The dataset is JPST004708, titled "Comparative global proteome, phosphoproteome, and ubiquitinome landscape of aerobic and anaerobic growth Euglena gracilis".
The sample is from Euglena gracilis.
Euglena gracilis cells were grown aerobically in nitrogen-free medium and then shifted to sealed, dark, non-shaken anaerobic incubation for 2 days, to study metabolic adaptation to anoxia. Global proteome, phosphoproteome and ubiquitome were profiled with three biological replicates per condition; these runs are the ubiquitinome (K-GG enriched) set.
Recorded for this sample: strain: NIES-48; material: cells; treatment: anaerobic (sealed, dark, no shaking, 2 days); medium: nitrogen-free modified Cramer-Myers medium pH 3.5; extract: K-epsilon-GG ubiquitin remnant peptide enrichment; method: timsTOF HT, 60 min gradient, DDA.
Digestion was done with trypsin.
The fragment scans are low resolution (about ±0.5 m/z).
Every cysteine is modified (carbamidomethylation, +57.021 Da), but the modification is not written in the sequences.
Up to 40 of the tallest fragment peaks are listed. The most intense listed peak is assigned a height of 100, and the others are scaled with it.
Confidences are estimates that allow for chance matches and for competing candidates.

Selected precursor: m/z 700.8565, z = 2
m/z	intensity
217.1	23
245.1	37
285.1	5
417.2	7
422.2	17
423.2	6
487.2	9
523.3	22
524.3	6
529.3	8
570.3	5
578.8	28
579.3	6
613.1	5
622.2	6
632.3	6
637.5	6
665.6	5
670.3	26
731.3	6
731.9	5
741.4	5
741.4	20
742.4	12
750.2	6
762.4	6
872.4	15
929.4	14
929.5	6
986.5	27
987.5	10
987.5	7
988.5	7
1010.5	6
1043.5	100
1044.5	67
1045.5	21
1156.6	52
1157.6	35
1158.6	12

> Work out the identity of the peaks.
a2+ 217.1 | b2+ 245.1 | y3+ 422.2 | y3+ M+1 423.2 | y4+ 523.3 | y4+ M+1 524.3 | b6+ 529.3 | y11++ 578.8 | a7+ 632.3 | y5+ 670.3 | b8+ 731.3 | y6+ 741.4 | y6+ M+1 742.4 | y7+ 872.4 | y8+ 929.4 | y9+ 986.5 | y9+ M+1 987.5 | y10+ 1043.5 | y10+ M+1 1044.5 | y11+ 1156.6 | y11+ M+1 1157.6

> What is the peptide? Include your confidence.
MIIGGGMAFTFQK - 99%

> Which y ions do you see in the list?
y3, y4, y5, y6, y7, y8, y9, y10 and y11.